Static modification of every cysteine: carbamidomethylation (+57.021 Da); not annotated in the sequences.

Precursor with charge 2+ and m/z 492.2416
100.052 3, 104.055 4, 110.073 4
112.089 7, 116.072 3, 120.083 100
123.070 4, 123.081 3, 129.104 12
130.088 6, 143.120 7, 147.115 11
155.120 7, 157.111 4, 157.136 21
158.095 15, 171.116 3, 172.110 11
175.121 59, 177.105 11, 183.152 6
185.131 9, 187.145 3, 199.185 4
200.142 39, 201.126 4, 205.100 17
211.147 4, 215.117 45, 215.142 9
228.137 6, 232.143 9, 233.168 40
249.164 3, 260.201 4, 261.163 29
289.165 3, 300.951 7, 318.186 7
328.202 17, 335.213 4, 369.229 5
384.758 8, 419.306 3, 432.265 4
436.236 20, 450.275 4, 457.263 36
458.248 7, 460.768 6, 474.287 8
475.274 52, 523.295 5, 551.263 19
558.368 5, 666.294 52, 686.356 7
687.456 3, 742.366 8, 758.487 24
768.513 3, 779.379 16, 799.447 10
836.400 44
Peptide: FGIDDFNR [0.99]
Mods: none | Calculated monoisotopic mass: 982.4508 Da | Precursor error: +18.1 ppm | Measured neutral mass: 982.469 Da | Order not shown by the fragments: none
Interpreted peaks: 120.083 [imm F], 175.121 [y1], 666.294 [y5], 836.400 [y7], 436.236 [y3], 551.263 [y4], 205.100 [b2], 779.379 [y6], 158.095 [y1-NH3], 177.105 [a2], 112.089 [imm R-NH3], 318.186 [b3], 157.111 [y1-H2O], 289.165 [y2]

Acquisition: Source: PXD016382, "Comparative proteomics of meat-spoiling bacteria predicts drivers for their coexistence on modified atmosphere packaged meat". Sample conditions: material: bacterial cells; medium: meat simulation medium; time: exponential growth phase. Protein cleavage by trypsin. Spectra from Q Exactive HF-X, fragmentation method HCD.